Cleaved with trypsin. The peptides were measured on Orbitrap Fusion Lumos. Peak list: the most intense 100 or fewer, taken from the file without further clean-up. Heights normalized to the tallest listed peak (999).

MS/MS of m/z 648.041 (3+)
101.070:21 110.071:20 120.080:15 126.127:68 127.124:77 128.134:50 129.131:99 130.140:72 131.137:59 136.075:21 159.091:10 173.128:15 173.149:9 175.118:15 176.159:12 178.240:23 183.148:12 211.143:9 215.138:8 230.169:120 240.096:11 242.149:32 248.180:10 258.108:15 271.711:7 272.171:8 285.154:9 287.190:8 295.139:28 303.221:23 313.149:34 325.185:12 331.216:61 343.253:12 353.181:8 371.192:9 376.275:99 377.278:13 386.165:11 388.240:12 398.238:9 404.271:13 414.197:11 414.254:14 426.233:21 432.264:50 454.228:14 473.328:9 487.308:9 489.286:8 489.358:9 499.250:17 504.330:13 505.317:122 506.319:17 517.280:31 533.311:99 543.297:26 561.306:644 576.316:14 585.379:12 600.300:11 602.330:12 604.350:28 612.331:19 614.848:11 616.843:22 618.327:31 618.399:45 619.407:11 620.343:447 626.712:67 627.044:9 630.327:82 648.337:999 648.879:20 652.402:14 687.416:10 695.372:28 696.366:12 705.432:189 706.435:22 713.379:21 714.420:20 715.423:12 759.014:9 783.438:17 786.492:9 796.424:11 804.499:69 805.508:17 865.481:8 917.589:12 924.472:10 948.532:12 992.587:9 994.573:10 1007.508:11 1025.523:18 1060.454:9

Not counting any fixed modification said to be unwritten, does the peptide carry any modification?
Yes, it is modified: a TMT 6/10/11-plex tag on K15.

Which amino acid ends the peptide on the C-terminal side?
K, lysine.

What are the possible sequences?
IQEQLTPSQIVSLEK[TMT6plex] (prob. 0.99)

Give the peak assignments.
imm(Q) 101.070, tag reporter 126.127, tag reporter 127.124, tag reporter 128.134, tag reporter 129.131, tag reporter 130.140, tag reporter 131.137, tag ion 230.169, b2 242.149, int(PSQ-H2O) 295.139, int(PSQ) 313.149, b3-H2O 353.181, b3 371.192, y1 376.275, y1 isotope 377.278, int(QEQ) 386.165, int(TPSQ) 414.197, int(PSQI) 426.233, y2-H2O 487.308, b4 499.250, y2 505.317, y2 isotope 506.319, b5 612.331, y3 618.399, y3 isotope 619.407, y4-H2O 687.416, b6-H2O 695.372, y4 705.432, y4 isotope 706.435, b6 713.379, y5-H2O 786.492, y5 804.499, y5 isotope 805.508, y6 917.589, b9-H2O 1007.508, b9 1025.523

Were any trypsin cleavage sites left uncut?
No missed sites.

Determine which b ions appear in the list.
b2, b3, b4, b5, b6 and b9.